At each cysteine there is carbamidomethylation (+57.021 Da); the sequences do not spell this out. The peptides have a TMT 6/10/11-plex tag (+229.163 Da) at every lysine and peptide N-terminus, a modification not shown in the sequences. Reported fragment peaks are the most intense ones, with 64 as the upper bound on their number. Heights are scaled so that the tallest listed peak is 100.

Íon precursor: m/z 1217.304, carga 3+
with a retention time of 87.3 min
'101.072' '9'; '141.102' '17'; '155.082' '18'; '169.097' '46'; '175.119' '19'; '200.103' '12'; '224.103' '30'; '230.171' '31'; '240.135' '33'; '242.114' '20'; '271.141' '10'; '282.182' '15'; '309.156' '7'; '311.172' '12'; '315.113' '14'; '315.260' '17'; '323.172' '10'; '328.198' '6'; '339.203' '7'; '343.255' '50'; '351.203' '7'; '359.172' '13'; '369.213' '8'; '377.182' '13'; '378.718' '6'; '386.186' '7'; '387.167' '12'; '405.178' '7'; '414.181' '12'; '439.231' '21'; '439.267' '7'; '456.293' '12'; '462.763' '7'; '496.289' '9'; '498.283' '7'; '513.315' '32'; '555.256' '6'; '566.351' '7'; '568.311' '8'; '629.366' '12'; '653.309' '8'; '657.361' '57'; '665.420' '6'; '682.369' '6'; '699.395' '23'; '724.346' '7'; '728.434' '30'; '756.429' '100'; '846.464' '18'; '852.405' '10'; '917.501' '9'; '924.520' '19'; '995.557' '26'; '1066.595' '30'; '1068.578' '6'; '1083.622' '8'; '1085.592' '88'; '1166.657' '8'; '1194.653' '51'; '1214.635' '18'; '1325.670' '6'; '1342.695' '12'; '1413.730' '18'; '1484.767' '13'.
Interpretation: LPGCVPAAAQPGSYPALSAQAAQEPAAFWGPLAR
Conf.: 99%
Modified residues: only the fixed ones
Chemical formula: C163[13C]4H254N43[15N]O46S
Calculated monoisotopic mass: 3648.8714 Da
Intensity explained: 87%
Bonds covered: 18 of 33
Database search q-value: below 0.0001
Taxon: Mus musculus
Measured neutral mass: 3648.890 Da
Residues the ladder does not order: P2-C4, P6-A7, P11-Q20, P25-A26, P31-A33
Ion assignments: 101.072: immonium Q, 141.102: internal PA-CO, 155.082: internal PG, 169.097: internal PA, 175.119: y1, 200.103: internal AQ, 224.103: internal PGS-H2O, 230.171: cleaved tag, 240.135: internal PAA, 242.114: internal PGS, 271.141: internal AAQ, 282.182: internal PAL, 311.172: internal PAAA, 315.113: internal PGC, 315.260: a1, 339.203: internal VPAA, 343.255: b1, 369.213: internal PALS, 405.178: internal PGSY, 414.181: internal PGCV, 439.231: internal PAAAQ, 439.267: y4-NH3, 456.293: y4, 496.289: y5-NH3, 513.315: y5, 568.311: internal PALSAQ, 629.366: a4, 657.361: b4, 682.369: y6-NH3, 699.395: y6, 728.434: a5, 756.429: b5, 846.464: y7, 917.501: y8, 924.520: b7, 995.557: b8, 1066.595: b9, 1085.592: y10, 1166.657: a10, 1194.653: b10, 1214.635: y11, 1325.670: y12-NH3, 1342.695: y12, 1413.730: y13, 1484.767: y14

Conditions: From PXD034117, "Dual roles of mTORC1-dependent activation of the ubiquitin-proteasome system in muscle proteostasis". Organism(s): Mus musculus. Experimental condition: material: skeletal muscle. The protein sample was treated with trypsin for digestion. Acquisition was done on Q Exactive HF.